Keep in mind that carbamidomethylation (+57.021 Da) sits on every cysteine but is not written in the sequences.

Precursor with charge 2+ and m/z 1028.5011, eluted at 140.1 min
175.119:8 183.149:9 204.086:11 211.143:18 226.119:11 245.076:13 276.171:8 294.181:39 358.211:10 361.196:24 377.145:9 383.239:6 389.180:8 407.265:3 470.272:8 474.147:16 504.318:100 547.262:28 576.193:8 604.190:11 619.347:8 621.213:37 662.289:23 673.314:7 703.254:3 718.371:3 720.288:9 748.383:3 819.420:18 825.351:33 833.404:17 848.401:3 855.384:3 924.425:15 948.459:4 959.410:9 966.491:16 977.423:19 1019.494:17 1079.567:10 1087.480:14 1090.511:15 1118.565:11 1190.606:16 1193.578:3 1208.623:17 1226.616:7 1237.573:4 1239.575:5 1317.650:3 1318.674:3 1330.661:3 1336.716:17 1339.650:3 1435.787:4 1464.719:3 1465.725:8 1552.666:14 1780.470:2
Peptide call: DEDNFVKELFAEDPLFK
Match confidence: 99%
Next best: none close
Elemental formula: C95H138N20O31
Mass error: +1.9 ppm
Bond coverage: 13 of 16
Source protein: Fetuin B (fetub, A0A1S3KK24)
Residues whose order the peaks leave open: D1-E2, D3-N4, F16-K17
Peak assignments: 183.149 internal-PL-CO; 211.143 internal-PL; 245.076 b2; 276.171 y2-H2O; 294.181 y2; 358.211 internal-PLF; 377.145 internal-DNF; 407.265 y3; 474.147 b4; 504.318 y4; 604.190 b5-NH3; 619.347 y5; 621.213 b5; 703.254 b6-NH3; 720.288 b6; 748.383 y6; 819.420 y7; 959.410 b8-H2O; 966.491 y8; 977.423 b8; 1019.494 parent-H2O++; 1079.567 y9; 1090.511 b9; 1190.606 y10-H2O; 1208.623 y10; 1237.573 b10; 1336.716 y11; 1435.787 y12; 1552.666 b13

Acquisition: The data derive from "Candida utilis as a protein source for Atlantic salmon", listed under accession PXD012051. The sample was obtained from Salmo salar. Atlantic salmon were fed a fishmeal control diet or diets with soybean meal and/or Candida utilis yeast to study distal intestine responses and plasma proteome changes. Plasma from four fish per diet (fishmeal, soybean meal, soybean meal plus 200 g/kg C. utilis, fishmeal plus 200 g/kg C. utilis) was sampled after 30 days of feeding and analysed by label-free proteomics. Recorded for this sample: material: blood plasma. Protease: trypsin. Spectra were acquired on Q Exactive.